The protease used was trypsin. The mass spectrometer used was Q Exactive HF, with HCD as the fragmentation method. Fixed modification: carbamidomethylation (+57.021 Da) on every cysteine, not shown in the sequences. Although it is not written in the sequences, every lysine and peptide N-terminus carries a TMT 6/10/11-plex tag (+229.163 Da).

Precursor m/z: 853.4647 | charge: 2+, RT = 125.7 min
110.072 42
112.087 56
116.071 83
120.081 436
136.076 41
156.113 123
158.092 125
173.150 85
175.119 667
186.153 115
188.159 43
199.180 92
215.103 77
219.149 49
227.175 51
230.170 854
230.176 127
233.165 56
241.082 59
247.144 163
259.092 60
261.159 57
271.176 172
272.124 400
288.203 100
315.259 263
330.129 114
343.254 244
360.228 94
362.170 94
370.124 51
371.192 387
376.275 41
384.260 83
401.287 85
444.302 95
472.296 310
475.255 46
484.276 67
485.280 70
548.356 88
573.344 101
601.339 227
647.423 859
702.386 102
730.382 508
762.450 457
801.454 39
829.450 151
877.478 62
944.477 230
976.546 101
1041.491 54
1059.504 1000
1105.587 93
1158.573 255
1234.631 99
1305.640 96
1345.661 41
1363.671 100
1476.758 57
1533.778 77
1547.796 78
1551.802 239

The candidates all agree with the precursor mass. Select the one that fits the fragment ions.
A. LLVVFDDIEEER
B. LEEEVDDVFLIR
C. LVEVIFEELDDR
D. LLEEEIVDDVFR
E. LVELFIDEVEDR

B, i.e. LEEEVDDVFLIR. A count of matched b and y ions gives 3 for A, 20 for B, 3 for C, 3 for D and 3 for E.

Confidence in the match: very strong
Peak assignments: 112.087 -> imm. R-NH3, 120.081 -> imm. F, 158.092 -> y1-NH3, 175.119 -> y1, 199.180 -> int. LI-CO, 215.103 -> int. VD, 219.149 -> int. VF-CO, 227.175 -> int. LI, 230.170 -> tag ion, 233.165 -> int. FL-CO, 241.082 -> int. EE-H2O, 247.144 -> int. VF, 259.092 -> int. EE, 261.159 -> int. FL, 271.176 -> y2-NH3, 288.203 -> y2, 315.259 -> a1, 330.129 -> int. VDD, 343.254 -> b1, 360.228 -> int. VFL, 362.170 -> int. DVF, 384.260 -> y3-NH3, 401.287 -> y3, 444.302 -> a2, 472.296 -> b2, 475.255 -> int. DVFL, 548.356 -> y4, 573.344 -> a3, 601.339 -> b3, 647.423 -> y5, 702.386 -> a4, 730.382 -> b4, 762.450 -> y6, 801.454 -> a5, 829.450 -> b5, 877.478 -> y7, 944.477 -> b6, 976.546 -> y8, 1041.491 -> b7-H2O, 1059.504 -> b7, 1105.587 -> y9, 1158.573 -> b8, 1234.631 -> y10, 1305.640 -> b9, 1345.661 -> y11-H2O, 1363.671 -> y11